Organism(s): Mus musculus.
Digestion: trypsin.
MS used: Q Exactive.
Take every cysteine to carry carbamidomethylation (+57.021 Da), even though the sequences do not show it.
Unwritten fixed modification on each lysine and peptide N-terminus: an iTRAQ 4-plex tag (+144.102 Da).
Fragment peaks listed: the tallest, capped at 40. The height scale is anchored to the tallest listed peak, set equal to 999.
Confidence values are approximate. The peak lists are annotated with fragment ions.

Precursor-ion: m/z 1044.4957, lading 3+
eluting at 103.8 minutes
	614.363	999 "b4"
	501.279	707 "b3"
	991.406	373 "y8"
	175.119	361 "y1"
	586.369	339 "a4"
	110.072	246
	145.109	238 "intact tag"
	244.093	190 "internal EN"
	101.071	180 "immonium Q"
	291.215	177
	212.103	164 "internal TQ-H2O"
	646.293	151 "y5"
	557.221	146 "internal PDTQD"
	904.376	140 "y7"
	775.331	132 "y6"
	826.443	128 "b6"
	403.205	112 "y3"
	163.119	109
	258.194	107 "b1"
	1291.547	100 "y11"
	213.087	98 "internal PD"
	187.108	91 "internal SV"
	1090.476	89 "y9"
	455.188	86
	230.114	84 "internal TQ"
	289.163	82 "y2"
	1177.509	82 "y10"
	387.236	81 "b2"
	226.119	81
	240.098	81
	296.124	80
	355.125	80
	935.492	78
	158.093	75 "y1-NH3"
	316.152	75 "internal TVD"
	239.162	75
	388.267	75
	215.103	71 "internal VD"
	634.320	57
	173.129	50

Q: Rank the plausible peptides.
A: LENLPDTQDQQTVDVNSVSEENENNR
Estimated probability: 0.90

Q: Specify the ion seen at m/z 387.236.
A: Assignment for m/z 387.236: b2, i.e. the first 2 residues (LE), charge 1+.

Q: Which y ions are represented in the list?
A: y1, y2, y3, y5, y6, y7, y8, y9, y10 and y11.